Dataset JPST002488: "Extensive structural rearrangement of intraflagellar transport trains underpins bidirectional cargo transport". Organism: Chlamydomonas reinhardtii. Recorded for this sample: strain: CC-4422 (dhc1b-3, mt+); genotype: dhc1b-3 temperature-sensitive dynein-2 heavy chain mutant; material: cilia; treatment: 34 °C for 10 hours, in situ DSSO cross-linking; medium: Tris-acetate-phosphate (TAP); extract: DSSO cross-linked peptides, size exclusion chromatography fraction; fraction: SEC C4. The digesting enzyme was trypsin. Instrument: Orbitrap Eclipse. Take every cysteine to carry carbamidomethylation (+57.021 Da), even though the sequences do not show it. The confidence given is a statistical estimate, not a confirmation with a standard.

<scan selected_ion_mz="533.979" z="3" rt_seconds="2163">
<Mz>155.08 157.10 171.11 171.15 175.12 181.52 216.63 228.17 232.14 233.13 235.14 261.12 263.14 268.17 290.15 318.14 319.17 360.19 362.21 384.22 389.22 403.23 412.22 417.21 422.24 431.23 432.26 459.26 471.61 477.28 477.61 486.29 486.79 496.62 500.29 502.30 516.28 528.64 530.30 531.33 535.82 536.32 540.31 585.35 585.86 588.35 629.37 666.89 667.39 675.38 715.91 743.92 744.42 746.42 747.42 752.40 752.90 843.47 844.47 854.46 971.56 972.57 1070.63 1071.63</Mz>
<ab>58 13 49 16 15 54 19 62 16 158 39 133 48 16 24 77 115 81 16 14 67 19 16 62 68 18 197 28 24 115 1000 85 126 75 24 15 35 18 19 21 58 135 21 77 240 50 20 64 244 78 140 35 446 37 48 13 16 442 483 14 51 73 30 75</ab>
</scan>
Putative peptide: IGPYVVKPASGVLSGR
Estimated confidence: secure, 99%
Monoisotopic mass: 1598.9144 Da; Cleavages seen: 15 of 15; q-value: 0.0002; Protein's organism: Chlamydomonas reinhardtii; Precursor neutral mass: 1598.915 Da; Order not fixed by the main ion series: none
Fragment matches:
ion	m/z
b2	171.11
y1	175.12
y4²⁺	216.63
y2	232.14
b3	268.17
int. GPY	318.14
y3	319.17
int. PYV	360.19
int. YVV	362.21
int. KPAS	384.22
a4	403.23
int. PASGV	412.22
int. GPYV	417.21
y9²⁺	422.24
b4	431.23
y4	432.26
int. PYVV	459.26
y10-H2O²⁺	477.28
y10²⁺	486.29
a5	502.30
b5	530.30
y5	531.33
y11²⁺	535.82
y12²⁺	585.35
y6	588.35
b6	629.37
y13²⁺	666.89
y7	675.38
y15²⁺	743.92
y8	746.42
y9	843.47
y10	971.56
y11	1070.63